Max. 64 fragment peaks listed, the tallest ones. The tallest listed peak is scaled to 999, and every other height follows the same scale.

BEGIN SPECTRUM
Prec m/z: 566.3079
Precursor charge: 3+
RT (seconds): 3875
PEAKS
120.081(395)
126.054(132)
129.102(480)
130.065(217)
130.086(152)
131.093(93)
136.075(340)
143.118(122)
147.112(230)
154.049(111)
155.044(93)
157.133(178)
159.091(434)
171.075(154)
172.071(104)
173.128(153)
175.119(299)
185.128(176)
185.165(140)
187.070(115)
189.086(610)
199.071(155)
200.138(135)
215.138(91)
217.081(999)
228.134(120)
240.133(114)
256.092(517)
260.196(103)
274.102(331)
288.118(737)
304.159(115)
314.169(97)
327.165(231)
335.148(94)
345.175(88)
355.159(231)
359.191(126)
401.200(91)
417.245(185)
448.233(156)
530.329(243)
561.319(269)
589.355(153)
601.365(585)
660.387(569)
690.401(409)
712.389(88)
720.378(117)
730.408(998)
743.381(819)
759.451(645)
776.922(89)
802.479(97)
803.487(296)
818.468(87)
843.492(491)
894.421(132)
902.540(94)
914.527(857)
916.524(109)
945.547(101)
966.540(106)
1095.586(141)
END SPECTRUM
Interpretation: GSLDTKEYLTSELLK - very strong, 99%
Chemical formula: C75H125N17O27; Calculated mass: 1695.8931 Da; Explained intensity: 18%; Backbone bonds with an ion: 9 of 14
Fragment ions: y1-H2O 129.102, y1-NH3 130.086, Imm-Y 136.075, y1 147.112, b3-H2O 240.133, y2 260.196, b4-H2O 355.159, y5 589.355, y6 690.401, y12 2+ 720.378, y13 2+ 776.922, y7 803.487, b8 894.421, y8 966.540, y9 1095.586
Likely co-fragmented peptide: SEALEALIER, 2+, precursor 565.81. Ions: y1 175.119, b2 217.081, b3 288.118, y2 304.159, b4 401.200, y3 417.245, y4 530.329, y5 601.365, y6 730.408, y7 843.492, y8 914.527

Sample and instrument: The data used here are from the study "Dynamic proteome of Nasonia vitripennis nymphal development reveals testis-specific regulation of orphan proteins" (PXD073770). The origin of the sample is Nasonia vitripennis. Digest: trypsin. Instrument for these spectra: Q Exactive HF.